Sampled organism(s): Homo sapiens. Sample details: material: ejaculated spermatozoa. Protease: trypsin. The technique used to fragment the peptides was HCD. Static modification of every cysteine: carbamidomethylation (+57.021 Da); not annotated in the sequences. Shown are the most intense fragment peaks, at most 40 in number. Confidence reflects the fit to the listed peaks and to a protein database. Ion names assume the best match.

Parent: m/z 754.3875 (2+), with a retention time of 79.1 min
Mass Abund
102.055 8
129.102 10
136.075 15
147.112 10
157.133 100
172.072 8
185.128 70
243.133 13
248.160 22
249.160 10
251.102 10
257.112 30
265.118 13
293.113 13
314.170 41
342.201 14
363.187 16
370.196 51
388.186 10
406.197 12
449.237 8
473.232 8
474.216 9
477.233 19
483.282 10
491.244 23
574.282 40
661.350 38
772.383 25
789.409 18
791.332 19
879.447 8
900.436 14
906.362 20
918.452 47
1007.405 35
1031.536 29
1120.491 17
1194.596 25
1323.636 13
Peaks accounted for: {"immonium E": 102.055, "y1-H2O": 129.102, "immonium Y": 136.075, "y1": 147.112, "a2": 157.133, "b2": 185.128, "internal IE": 243.133, "y2": 248.160, "internal EY-CO": 265.118, "internal EY": 293.113, "b3": 314.170, "y3": 363.187, "internal IEY-H2O": 388.186, "internal IEY": 406.197, "a4": 449.237, "y4-H2O": 473.232, "y4-NH3": 474.216, "b4": 477.233, "y4": 491.244, "y6": 661.350, "y7-NH3": 772.383, "y7": 789.409, "y8-H2O": 900.436, "y8": 918.452, "y9": 1031.536, "y10": 1194.596, "y11": 1323.636}
Peptide: AIEYLEQGIQDTK
Reliability: 99%
Other candidates: none in contention
PTMs: none
Theoretical neutral mass: 1506.7566 Da
Intensity explained: 70%
Bonds covered: 10 of 12
Organism: Homo sapiens
Order not shown by the fragments: A1-I2, G8-I9